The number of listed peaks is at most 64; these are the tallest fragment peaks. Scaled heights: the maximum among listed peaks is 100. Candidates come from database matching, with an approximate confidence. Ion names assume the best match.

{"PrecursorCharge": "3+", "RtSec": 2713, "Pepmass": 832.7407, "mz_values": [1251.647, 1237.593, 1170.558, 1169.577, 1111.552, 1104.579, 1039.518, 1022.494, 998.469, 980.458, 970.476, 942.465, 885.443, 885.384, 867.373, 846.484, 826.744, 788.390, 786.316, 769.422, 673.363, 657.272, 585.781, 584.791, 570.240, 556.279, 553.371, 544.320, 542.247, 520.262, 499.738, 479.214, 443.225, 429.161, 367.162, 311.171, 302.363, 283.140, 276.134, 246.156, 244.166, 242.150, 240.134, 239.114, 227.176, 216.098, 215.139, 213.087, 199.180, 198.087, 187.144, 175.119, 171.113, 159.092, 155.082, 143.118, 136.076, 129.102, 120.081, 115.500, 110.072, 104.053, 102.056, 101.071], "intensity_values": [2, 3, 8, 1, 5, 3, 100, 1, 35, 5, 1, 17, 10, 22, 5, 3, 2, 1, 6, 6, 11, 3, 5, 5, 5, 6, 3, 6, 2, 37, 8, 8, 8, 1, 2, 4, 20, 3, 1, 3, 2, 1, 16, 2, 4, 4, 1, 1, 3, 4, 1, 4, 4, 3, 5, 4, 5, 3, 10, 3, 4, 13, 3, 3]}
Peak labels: y1 at 175.119; y2 at 246.156; y5 at 544.320; y6 at 673.363; y7 at 788.390; y8 at 885.443; y8++ at 443.225; y9 at 942.465; y10 at 1039.518; y10++ at 520.262; y11 at 1170.558; y11++ at 585.781; b4 at 429.161; b5 at 542.247; b6 at 657.272; b7 at 786.316; b8 at 885.384; b9 at 998.469; b10 at 1111.552; y10-NH3 at 1022.494; b8-H2O at 867.373; b9-H2O at 980.458; b12-H2O at 1237.593; a9 at 970.476; int IG-CO at 143.118; int PG at 155.082; int IG at 171.113; int GSA-H2O at 198.087; int II-CO at 199.180; int PD at 213.087; int GSA at 216.098; int II at 227.176; int PGPD at 367.162; int PDELD at 570.240; immonium E at 102.056; immonium M at 104.053
ID: SPDELDEVIIGSAMPGPDEANIAR
Certainty: very high
Other possibilities: none found
Modifications: none
Elemental formula: C105H170N28O40S
Calculated mass: 2495.1850 Da
Mass error: +6.1 ppm
Matched intensity: 73%
Bonds covered: 16 of 23
Measured neutral mass: 2495.200 Da
Specificity: one end was not made by the enzyme
Order not fixed by the main ion series: S1-E4, G11-A13, A20-I22

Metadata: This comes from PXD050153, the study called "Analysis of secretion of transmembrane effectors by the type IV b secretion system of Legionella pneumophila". Organism(s): Legionella pneumophila. The proteins were cleaved with trypsin. Note that the data were acquired on Q Exactive with HCD fragmentation.